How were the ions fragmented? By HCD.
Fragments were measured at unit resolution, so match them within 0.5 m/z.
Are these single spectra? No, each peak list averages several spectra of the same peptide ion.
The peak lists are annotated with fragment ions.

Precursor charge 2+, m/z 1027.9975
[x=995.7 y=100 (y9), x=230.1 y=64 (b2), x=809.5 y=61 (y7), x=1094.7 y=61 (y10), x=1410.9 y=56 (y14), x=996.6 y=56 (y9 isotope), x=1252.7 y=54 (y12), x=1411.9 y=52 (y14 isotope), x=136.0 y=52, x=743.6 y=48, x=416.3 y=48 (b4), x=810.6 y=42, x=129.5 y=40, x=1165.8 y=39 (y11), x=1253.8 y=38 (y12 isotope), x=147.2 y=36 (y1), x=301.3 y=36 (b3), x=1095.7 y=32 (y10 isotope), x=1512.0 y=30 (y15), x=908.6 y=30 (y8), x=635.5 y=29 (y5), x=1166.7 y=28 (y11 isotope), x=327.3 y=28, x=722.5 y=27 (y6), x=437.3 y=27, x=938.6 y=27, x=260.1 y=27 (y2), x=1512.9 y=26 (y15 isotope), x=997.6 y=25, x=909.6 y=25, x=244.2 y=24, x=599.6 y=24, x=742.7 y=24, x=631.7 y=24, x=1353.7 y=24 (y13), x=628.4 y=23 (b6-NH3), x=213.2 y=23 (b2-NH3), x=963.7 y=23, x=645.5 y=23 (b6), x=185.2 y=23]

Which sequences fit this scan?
{"NDADQTGTSAVSVSSFDLLK": "99%"}

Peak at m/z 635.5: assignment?
For m/z 635.5, the assignment is y5: the last 5 residues (FDLLK), charge 1+.

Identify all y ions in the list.
y1, y2, y5, y6, y7, y8, y9, y10, y11, y12, y13, y14 and y15.